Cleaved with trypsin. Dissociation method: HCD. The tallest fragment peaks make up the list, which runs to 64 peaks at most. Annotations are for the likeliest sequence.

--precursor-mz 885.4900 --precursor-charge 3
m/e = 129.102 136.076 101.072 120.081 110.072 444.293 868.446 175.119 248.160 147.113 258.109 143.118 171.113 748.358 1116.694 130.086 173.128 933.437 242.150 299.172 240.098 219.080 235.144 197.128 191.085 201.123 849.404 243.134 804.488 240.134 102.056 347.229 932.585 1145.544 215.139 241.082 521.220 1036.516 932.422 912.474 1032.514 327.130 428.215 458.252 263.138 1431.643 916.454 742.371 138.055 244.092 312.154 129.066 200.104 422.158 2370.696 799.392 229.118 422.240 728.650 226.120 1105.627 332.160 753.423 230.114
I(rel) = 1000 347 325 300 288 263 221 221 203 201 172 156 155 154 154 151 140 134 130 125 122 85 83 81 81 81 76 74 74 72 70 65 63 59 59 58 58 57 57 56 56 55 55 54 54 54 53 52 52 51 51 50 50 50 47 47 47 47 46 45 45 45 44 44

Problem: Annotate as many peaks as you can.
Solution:
y1-H2O 129.10
imm(Q) 101.07
y2 248.16
y1 147.11
a2 143.12
b2 171.11
y10 1116.69
y1-NH3 130.09
b3 299.17
y7 804.49
imm(E) 102.06
y3 347.23
y8 932.59
b8 912.47
b4 428.22
b7 799.39
y19-NH3++ 1105.63

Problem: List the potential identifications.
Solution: VAQEKDQLQEQLQALKESLKVTK
Match probability: 90%

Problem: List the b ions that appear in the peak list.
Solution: b2, b3, b4, b7 and b8.

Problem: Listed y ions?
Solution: y1, y2, y3, y7, y8 and y10.

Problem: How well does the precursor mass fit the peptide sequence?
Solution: The error is -6.4 ppm relative to the theoretical m/z of 885.4956.